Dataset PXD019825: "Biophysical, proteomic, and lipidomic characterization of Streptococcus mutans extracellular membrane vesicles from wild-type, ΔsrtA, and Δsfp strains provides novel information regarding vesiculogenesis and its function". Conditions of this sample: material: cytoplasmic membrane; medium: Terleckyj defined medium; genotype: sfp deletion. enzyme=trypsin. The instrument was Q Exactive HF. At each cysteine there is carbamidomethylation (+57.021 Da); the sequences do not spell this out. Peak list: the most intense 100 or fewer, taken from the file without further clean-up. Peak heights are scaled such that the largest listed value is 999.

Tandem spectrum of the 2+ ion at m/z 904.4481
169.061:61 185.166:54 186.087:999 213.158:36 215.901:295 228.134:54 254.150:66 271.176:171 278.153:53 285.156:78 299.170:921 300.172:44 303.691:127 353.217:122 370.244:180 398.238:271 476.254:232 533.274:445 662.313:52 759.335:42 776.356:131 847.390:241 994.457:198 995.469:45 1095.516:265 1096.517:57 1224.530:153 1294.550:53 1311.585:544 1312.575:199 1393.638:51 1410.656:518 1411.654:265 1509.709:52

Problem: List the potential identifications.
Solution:
1) ANLVVSETFANEGPTMK (prob. 99%)

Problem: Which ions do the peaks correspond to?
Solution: 278.153 y2+, 476.254 y4+, 533.274 y5+, 662.313 y6+, 776.356 y7+, 847.390 y8+, 994.457 y9+, 1095.516 y10+, 1311.585 y12+, 1410.656 y13+, 1509.709 y14+, 186.087 b2+, 299.170 b3+, 398.238 b4+, 759.335 y7-NH3+, 1294.550 y12-NH3+, 1393.638 y13-NH3+, 169.061 b2-NH3+, 271.176 a3+, 370.244 a4+, 185.166 LV-CO internal, 213.158 LV internal, 228.134 NL internal, 300.172 b3+ 13C, 995.469 y9+ 13C, 1096.517 y10+ 13C, 1411.654 y13+ 13C

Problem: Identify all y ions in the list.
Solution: y2, y4, y5, y6, y7, y8, y9, y10, y12, y13 and y14.

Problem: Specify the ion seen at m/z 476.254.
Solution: That peak, m/z 476.254, is y4+: the last 4 residues (PTMK), charge 1+.

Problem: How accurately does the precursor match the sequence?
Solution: The calculated m/z equals 904.4484; accordingly, the error equals -0.3 ppm.